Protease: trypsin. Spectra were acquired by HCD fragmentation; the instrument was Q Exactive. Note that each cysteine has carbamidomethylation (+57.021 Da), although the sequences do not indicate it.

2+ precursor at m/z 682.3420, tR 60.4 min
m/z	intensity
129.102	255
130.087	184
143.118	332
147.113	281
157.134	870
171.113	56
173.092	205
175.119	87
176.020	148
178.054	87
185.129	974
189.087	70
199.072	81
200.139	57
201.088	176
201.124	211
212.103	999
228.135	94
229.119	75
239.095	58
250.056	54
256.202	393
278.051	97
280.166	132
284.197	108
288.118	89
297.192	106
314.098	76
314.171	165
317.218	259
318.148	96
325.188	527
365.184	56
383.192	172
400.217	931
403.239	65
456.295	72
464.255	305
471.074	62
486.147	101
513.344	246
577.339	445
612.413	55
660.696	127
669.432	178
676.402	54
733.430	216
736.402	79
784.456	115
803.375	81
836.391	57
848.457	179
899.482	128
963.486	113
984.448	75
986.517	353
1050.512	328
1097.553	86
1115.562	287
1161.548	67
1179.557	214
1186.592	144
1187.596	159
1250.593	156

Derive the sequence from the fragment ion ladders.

Precursor: m/z 682.3420; charge: 2+; neutral mass: 1362.669 Da.

y ladder as read from the C-terminus, with water plus a proton (19.018) as the base:
y1 147.113: +128.095 = K
y3 317.218: +170.105 = a gap consistent with A + V, or G + L/I
y4 464.255: +147.037 = M(+15.99)
y5 577.339: +113.084 = L/I
y6 676.402: +99.063 = V
y7 733.430: +57.028 = G
y8 848.457: +115.027 = D
y9 963.486: +115.029 = D
y10 1050.512: +87.026 = S
y11 1179.557: +129.045 = E
y12 1250.593: +71.036 = A
Subtracting the last y ion from MH+: 113.08 = L/I

b ions in order from the N-terminus, measured from a proton (1.007):
b2 185.129: +184.122 = a gap consistent with A + L/I
b3 314.171: +129.042 = E

These singly charged ions give only part of the sequence: LAESDDGVLM[Oxidation](170.105 Da)K. L is written for L/I.

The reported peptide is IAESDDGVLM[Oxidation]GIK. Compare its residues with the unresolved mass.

170.105 = GI (calculated 170.106)
Calculated mass 1362.670 Da; observed 1362.669 Da.

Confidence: 99%
Explained peaks:
y1-H2O	129.102
y1-NH3	130.087
y1	147.113
a2	157.134
b2	185.129
internal AES	288.118
b3	314.171
y3	317.218
internal LM[Oxidation]G	318.148
b4-H2O	383.192
y4	464.255
y5	577.339
y7-CH4SO	669.432
y6	676.402
y7	733.430
y8-CH4SO	784.456
y8	848.457
y9-CH4SO	899.482
y9	963.486
y10-CH4SO	986.517
y10	1050.512
y11-CH4SO	1115.562
y11-H2O	1161.548
y11	1179.557
y12-CH4SO	1186.592
y12-CH4SO+i	1187.596
y12	1250.593